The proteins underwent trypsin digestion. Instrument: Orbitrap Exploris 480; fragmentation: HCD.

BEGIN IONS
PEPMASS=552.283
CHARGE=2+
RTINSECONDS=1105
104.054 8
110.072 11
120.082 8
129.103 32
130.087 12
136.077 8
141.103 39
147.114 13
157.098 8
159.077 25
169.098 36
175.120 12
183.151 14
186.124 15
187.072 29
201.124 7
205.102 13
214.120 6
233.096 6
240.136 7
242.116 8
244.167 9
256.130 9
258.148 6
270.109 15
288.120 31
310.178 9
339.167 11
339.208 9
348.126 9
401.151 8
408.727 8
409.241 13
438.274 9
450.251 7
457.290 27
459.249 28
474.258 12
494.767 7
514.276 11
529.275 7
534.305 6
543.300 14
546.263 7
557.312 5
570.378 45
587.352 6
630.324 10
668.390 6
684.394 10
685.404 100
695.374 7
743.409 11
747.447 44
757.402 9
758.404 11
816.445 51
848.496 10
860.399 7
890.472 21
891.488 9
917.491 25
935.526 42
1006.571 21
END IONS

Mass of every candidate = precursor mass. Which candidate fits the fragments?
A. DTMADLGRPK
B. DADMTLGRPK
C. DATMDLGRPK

C, which is DATMDLGRPK.

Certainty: 0.99
Ion assignments:
- Imm-M, 104.054
- y1-H2O, 129.103
- y1-NH3, 130.087
- y1, 147.114
- a2, 159.077
- b2, 187.072
- int(TM-CO), 205.102
- int(TM), 233.096
- y2, 244.167
- b3-H2O, 270.109
- b3, 288.120
- int(TMD), 348.126
- b4-H2O, 401.151
- y7^2+, 408.727
- y4, 457.290
- y8^2+, 459.249
- y9^2+, 494.767
- y5, 570.378
- y6, 685.404
- y7, 816.445
- b8, 860.399
- y8, 917.491